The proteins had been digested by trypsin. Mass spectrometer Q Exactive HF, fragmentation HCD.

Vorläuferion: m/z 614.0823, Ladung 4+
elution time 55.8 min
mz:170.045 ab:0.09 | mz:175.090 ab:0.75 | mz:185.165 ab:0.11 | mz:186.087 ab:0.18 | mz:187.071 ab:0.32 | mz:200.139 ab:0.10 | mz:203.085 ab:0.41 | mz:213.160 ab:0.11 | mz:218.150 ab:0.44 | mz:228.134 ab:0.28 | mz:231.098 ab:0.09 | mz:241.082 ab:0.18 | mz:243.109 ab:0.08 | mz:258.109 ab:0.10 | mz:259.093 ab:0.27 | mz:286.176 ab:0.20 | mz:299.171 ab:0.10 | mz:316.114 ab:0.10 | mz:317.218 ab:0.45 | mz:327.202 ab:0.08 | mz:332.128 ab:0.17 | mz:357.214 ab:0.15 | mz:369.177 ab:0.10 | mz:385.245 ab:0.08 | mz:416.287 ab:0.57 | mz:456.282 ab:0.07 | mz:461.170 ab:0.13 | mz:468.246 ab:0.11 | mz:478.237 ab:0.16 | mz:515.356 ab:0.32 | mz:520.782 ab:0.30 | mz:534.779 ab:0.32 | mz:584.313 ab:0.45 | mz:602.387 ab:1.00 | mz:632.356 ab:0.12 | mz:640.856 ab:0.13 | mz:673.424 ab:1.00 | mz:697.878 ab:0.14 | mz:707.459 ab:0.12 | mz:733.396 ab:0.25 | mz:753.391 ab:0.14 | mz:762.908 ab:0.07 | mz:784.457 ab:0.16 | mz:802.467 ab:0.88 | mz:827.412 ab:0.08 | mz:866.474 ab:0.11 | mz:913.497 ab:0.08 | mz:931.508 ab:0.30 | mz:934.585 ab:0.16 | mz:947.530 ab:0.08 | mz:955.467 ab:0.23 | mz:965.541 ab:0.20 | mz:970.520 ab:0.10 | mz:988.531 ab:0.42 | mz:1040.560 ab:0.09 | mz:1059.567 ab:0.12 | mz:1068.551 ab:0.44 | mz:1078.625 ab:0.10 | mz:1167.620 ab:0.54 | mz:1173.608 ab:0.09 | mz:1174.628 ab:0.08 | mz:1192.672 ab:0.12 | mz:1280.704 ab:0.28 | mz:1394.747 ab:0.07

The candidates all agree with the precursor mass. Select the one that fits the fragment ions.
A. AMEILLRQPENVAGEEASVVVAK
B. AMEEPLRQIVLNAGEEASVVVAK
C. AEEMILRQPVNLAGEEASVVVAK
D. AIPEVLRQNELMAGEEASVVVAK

B; AMEEPLRQIVLNAGEEASVVVAK. Matching the b and y ions to the spectrum gives 15 for A, 26 for B, 18 for C and 14 for D.

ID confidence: 99%
Matched peaks:
175.090: a2
185.165: int IV-CO
186.087: int NA
187.071: int GE
200.139: y2-H2O
203.085: b2
213.160: int IV
218.150: y2
228.134: int LN
231.098: int EE-CO
241.082: int EE-H2O
243.109: int NAG
258.109: int AGE
259.093: int EE
286.176: int SVV
299.171: int LNA
316.114: int GEE
317.218: y3
327.202: int VLN
332.128: b3
357.214: int ASVV
385.245: int SVVV
416.287: y4
461.170: b4
478.237: b8^2
515.356: y5
534.779: b9^2
584.313: b10^2
602.387: y6
640.856: b11^2
673.424: y7
697.878: b12^2
707.459: int PLRQIV
733.396: b13^2
753.391: b14-NH3^2
784.457: y8-H2O
802.467: y8
827.412: b7
913.497: y9-H2O
931.508: y9
955.467: b8
970.520: y10-H2O
988.531: y10
1040.560: a9
1059.567: y11
1068.551: b9
1167.620: b10
1173.608: y12
1280.704: b11
1394.747: b12